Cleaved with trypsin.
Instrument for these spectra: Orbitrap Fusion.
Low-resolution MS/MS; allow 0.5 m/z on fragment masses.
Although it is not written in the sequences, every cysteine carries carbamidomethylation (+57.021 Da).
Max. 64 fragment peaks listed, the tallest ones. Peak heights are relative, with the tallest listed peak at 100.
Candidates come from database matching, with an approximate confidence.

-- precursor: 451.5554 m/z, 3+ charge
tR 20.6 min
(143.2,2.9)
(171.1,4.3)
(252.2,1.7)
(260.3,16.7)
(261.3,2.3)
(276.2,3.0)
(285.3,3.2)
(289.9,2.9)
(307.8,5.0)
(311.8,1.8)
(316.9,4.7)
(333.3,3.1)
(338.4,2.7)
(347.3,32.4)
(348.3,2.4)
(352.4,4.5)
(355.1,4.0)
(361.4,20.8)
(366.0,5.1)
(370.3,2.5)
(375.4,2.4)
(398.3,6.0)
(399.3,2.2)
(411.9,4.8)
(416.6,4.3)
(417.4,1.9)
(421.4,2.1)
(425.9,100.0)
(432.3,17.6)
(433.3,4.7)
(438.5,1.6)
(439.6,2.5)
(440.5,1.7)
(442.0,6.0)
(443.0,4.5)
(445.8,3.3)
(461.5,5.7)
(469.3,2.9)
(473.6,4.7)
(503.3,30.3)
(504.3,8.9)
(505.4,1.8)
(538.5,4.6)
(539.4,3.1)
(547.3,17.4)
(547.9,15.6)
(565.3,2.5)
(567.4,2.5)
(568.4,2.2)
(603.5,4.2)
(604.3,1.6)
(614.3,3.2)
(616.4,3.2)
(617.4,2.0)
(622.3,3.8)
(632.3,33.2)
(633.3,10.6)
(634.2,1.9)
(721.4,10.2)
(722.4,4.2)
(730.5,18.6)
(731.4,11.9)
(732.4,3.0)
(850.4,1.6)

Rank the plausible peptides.
FKECGVEAGDIK (confidence 0.99)

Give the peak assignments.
{"b7²⁺": 425.9, "y6": 632.3, "y5": 503.3, "b6²⁺": 361.4, "y4": 432.3, "b4-H2O or b10²⁺": 547.3, "y2": 260.3, "y6 M+1": 633.3, "b6": 721.4, "y5 M+1": 504.3, "y4 M+1": 433.3, "y11²⁺": 603.5, "b6 M+1": 722.4, "b5": 622.3, "b2": 276.2, "b4": 565.3, "y3": 375.4, "b7": 850.4}

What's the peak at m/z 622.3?
The annotation at m/z 622.3 is b5, which stands for the first 5 residues (FKECG), charge 1+.

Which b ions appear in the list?
b2, b4, b5, b6 and b7.

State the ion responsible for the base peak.
What appears at m/z 425.9 is b7²⁺, namely the first 7 residues (FKECGVE), charge 2+.